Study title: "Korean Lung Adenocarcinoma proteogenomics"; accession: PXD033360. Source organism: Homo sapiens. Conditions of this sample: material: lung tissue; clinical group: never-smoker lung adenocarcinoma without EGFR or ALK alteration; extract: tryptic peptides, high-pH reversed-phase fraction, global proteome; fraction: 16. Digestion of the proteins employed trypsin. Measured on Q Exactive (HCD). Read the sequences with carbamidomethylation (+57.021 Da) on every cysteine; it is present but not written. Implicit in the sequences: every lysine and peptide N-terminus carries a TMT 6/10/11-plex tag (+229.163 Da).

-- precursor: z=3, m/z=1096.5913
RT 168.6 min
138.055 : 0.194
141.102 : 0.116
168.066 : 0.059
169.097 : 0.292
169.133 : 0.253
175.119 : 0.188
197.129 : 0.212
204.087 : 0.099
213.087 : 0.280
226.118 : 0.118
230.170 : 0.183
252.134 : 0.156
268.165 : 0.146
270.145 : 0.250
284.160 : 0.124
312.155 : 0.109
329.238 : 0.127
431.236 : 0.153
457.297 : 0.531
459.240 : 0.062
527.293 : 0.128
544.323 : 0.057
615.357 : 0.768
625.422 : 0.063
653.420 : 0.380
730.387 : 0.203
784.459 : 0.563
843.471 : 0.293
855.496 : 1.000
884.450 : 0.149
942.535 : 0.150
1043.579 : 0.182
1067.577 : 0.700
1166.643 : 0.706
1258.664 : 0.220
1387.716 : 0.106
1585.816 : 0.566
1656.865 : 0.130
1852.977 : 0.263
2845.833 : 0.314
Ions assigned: 175.119 [y1] | 431.236 [y3] | 544.323 [y4] | 615.357 [y5] | 730.387 [y6] | 843.471 [y7] | 942.535 [y8] | 1043.579 [y9] | 1258.664 [y11] | 1387.716 [y12] | 1585.816 [y14] | 1656.865 [y15] | 1852.977 [y17] | 329.238 [b1] | 457.297 [b2] | 653.420 [b4] | 784.459 [b5] | 855.496 [b6] | 1067.577 [b8] | 1166.643 [b9] | 527.293 [y4-NH3] | 625.422 [a4] | 141.102 [internal-AP-CO] | 169.097 [internal-AP] | 169.133 [internal-PV-CO] | 197.129 [internal-PV] | 213.087 [internal-PD] | 226.118 [internal-QP] | 252.134 [internal-PAT-H2O] | 268.165 [internal-VPA] | 270.145 [internal-PAT] | 312.155 [internal-PDV] | 230.170 [intact tag]
Leading candidate: VQPVMAPDVPATPVAPTESQTVLDALQQR
Confidence: 99%
Chemical formula: C141[13C]4H240N37[15N]O46S
From protein: Coiled-coil and C2 domain-containing protein 1B (CC2D1B, Q5T0F9)
Species: Homo sapiens
Observed mass: 3286.752 Da
Residues whose order the peaks leave open: P3-V4, P7-D8, P10-T12, P13-V14, P16-T17, S19-Q20